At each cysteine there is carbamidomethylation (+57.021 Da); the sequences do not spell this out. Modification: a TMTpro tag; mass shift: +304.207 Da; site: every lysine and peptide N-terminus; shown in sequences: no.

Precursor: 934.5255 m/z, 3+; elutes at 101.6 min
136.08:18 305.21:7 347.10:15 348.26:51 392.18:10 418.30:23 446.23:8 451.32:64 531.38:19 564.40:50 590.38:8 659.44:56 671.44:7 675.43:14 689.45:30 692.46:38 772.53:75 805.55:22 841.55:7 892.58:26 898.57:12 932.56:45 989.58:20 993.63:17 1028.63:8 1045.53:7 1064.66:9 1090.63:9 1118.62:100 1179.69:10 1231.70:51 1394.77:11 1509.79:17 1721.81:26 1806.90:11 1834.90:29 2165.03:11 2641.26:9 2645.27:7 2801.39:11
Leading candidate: ILQLCGELYDLDATSLQLK (0.99)
Chemical formula: C113[13C]14H211N25[15N]4O38S | Calculated mass: 2800.5542 Da | Explained intensity: 75% | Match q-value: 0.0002 | From protein: cGMP-dependent 3',5'-cyclic phosphodiesterase (Pde2a, Q01062) | Protein positions: 217-235
Marked peaks: 136.08 [imm. Y], 305.21 [whole tag], 347.10 [int. CGE], 392.18 [int. LYD], 418.30 [b1], 451.32 [y1], 531.38 [b2], 564.40 [y2], 659.44 [b3], 675.43 [y3-NH3], 692.46 [y3], 772.53 [b4], 805.55 [y4], 892.58 [y5], 932.56 [b5], 989.58 [b6], 993.63 [y6], 1064.66 [y7], 1090.63 [a7], 1118.62 [b7], 1179.69 [y8], 1231.70 [b8], 1394.77 [b9], 1509.79 [b10]

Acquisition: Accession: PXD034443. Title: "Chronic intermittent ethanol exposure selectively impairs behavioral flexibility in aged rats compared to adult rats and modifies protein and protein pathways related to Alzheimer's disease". The sample comes from Rattus norvegicus. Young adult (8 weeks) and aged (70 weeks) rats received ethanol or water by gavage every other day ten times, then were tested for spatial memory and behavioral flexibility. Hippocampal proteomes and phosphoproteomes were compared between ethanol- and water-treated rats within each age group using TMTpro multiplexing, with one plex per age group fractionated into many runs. Conditions of this sample: material: hippocampus; time: aged (70 weeks old at start); tmt mix: ethanol gavage and water gavage rats; fraction: 9. Cleavage enzyme: trypsin. The peptides were measured on Q Exactive HF.